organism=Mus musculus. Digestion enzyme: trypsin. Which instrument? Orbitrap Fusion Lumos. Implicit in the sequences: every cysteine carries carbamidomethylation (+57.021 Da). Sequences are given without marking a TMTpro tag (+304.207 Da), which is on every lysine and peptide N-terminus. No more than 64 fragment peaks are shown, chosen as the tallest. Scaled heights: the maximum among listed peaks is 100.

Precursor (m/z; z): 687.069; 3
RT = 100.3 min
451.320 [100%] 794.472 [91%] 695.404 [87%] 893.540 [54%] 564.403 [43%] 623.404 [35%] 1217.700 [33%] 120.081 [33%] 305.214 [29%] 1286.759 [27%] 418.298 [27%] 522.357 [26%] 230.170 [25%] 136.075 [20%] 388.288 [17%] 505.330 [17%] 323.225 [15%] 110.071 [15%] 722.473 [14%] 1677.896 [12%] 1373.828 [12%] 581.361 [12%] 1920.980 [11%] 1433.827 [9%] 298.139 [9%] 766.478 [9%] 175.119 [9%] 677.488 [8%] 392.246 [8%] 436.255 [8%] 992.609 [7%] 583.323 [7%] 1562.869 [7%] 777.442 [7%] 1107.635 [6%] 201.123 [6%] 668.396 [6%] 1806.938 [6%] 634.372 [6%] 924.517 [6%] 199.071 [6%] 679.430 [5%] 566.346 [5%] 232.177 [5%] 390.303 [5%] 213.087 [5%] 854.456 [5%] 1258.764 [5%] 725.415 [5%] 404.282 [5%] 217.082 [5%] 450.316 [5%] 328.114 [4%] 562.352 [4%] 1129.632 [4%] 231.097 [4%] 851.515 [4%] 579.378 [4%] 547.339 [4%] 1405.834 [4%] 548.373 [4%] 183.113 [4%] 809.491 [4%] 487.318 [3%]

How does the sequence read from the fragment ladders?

The 3+ precursor ion, m/z 687.069, has neutral mass 2058.185 Da.

y-ion ladder, read starting at the C-terminus, from H2O plus a proton (19.018):
y1 451.320: +432.302 = K(+304.21)
y2 522.357: +71.037 = A
y3 623.404: +101.047 = T
y4 722.473: +99.069 = V
y5 851.515: +129.042 = E
Last y ion to whole peptide (MH+): 1207.68 = a gap, left open

b ladder, starting at 1.007 for a proton, read from the N-terminus:
b1 418.298: +417.291 = L/I with the terminal +304.21
b2 581.361: +163.063 = Y
b3 695.404: +114.043 = N
b4 794.472: +99.068 = V
b5 893.540: +99.068 = V
b6 992.609: +99.069 = V
b7 1107.635: +115.026 = D

Joining the ladders at b 1107.635 and y 851.515: 101.05 = T

The matched peptide is LYNVVVDTEVTAK, calculated mass 2058.186 Da. The steps do not tell L from I, so the letters chosen there are not shown by the ladders.

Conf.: 0.99
Fragment assignments:
m/z 451.320: y_1
m/z 794.472: b_4
m/z 695.404: b_3
m/z 893.540: b_5
m/z 623.404: y_3
m/z 305.214: intact tag
m/z 418.298: b_1
m/z 522.357: y_2
m/z 136.075: immonium Y
m/z 505.330: y_2-NH3
m/z 722.473: y_4
m/z 581.361: b_2
m/z 766.478: a_4
m/z 992.609: b_6
m/z 777.442: b_4-NH3
m/z 1107.635: b_7
m/z 201.123: int(VT)
m/z 199.071: int(DT-H2O)
m/z 390.303: a_1
m/z 213.087: int(TE-H2O)
m/z 217.082: int(DT)
m/z 231.097: int(TE)
m/z 851.515: y_5
m/z 183.113: int(VT-H2O)